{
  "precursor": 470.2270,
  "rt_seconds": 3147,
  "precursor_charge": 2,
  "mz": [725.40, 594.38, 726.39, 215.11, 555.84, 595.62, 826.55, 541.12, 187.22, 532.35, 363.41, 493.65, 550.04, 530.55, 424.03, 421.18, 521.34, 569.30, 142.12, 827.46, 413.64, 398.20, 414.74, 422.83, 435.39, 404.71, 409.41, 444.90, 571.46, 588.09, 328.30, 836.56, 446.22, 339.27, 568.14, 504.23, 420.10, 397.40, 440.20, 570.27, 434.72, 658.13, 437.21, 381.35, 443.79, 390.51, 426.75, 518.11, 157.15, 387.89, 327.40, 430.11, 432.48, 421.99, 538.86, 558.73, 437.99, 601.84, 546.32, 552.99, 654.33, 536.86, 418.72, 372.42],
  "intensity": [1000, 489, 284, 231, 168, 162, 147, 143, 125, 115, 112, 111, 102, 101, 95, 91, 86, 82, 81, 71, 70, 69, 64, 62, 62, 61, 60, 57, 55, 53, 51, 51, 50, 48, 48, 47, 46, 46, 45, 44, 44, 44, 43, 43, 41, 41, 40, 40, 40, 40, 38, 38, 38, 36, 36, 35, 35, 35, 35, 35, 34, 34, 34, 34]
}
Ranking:
1. ITMGAGMMK (99%)
Mods: none | Molecular formula: C38H70N10O11S3 | Monoisotopic mass: 938.4388 Da | Order taken from the database: G4-G6, M7-K9
Peak labels: 187.22 a2, 215.11 b2, 328.30 b3-H2O, 363.41 y7^2+, 409.41 y3, 594.38 y6, 725.40 y7, 726.39 y7 isotope, 826.55 y8, 827.46 y8 isotope

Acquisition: In terms of species, the sample is from Haloferax volcanii. Sample details: material: cytoplasmic extract, nickel affinity eluate; extract: His6-tag co-affinity isolation, tryptic digest. Proteolysis was carried out with trypsin. Instrument and fragmentation method: LTQ Orbitrap Velos, CID. The fragment scans are low resolution (about ±0.5 m/z).